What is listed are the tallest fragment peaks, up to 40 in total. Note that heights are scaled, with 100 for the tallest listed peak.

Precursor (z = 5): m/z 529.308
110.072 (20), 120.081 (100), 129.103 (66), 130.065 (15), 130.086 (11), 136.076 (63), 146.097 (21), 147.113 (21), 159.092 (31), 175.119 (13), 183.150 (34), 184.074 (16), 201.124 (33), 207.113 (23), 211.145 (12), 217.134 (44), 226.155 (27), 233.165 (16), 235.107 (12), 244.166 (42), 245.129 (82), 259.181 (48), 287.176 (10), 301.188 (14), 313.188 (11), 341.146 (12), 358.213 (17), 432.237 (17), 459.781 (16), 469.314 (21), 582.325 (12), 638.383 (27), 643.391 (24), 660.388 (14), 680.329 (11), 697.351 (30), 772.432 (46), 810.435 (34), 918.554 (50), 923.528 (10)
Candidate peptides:
1. DIKPENILFSPIPFIPSKHPKPK: 90%
Monoisotopic mass: 2641.4996 Da; Bond coverage: 8 of 22; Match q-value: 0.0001; Source protein: Serine/threonine-protein kinase (camk-4, V5IPS5); Position in protein: 278-300; Protein's organism: Neurospora crassa; Precursor neutral mass: 2641.504 Da; Order not shown by the fragments: D1-N6, F9-I12, P13-I15, P16-H19, P20-K21
Assignments: 147.113 y1; 244.166 y2; 469.314 y4; 918.554 y8; 459.781 y8++; 638.383 y11++; 697.351 b6; 810.435 b7; 923.528 b8; 129.103 y1-H2O; 130.086 y1-NH3; 226.155 y2-H2O; 680.329 b6-NH3; 201.124 a2; 313.188 internal PSK; 341.146 internal PEN; 358.213 internal IPF; 110.072 imm H; 120.081 imm F

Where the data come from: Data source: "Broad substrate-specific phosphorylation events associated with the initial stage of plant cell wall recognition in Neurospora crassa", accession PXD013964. Biological source: Neurospora crassa. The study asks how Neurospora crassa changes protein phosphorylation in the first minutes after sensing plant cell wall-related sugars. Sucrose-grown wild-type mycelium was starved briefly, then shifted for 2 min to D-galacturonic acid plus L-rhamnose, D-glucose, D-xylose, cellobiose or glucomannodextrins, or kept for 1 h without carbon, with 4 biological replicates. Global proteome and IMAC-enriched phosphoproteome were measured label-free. Sample details: strain: FGSC 2489; genotype: wild type; medium: Vogel's salts, pre-grown on 2% sucrose; treatment: D-galacturonic acid + L-rhamnose; dose: 1 mM each; time: 2 minute. Digest: trypsin. Acquired on Q Exactive.